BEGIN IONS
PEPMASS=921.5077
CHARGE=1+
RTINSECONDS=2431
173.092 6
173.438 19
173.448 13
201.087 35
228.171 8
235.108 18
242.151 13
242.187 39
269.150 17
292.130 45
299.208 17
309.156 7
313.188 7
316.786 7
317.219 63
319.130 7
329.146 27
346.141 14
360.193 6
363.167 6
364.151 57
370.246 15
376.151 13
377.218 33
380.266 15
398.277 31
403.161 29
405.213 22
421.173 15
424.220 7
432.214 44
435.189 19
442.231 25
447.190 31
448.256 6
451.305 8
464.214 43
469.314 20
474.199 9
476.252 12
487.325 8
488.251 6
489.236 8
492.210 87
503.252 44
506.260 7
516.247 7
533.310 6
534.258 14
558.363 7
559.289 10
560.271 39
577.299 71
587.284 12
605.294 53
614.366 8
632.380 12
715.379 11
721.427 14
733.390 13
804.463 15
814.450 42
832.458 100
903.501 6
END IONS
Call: AEYAGLKVA, near certain
Elemental formula: C42H68N10O13
Mass error: +4.0 ppm
Matched intensity: 58%
Cleavages seen: 7 of 8
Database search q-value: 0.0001
Protein: Roundabout homolog 1 (ROBO1, Q9Y6N7)
Location: 1411-1419
Precursor neutral mass: 920.500 Da
Order not fixed by the main ion series: A1-E2
Assigned peaks: [(173.092, "a2"), (201.087, "b2"), (242.151, "int. AGL"), (292.130, "int. YAG"), (299.208, "y3-H2O"), (317.219, "y3"), (364.151, "b3"), (370.246, "int. AGLK"), (398.277, "int. GLKV"), (405.213, "int. YAGL"), (421.173, "int. EYAG"), (435.189, "b4"), (464.214, "a5"), (474.199, "b5-H2O"), (487.325, "y5"), (492.210, "b5"), (558.363, "y6"), (577.299, "a6"), (587.284, "b6-H2O"), (605.294, "b6"), (715.379, "b7-H2O"), (721.427, "y7"), (733.390, "b7"), (804.463, "a8"), (814.450, "b8-H2O"), (832.458, "b8"), (903.501, "prec-H2O")]

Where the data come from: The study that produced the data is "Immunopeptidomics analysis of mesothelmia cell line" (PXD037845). Origin (species): Homo sapiens. No protease was used to prepare these peptides. Instrument = Orbitrap Fusion.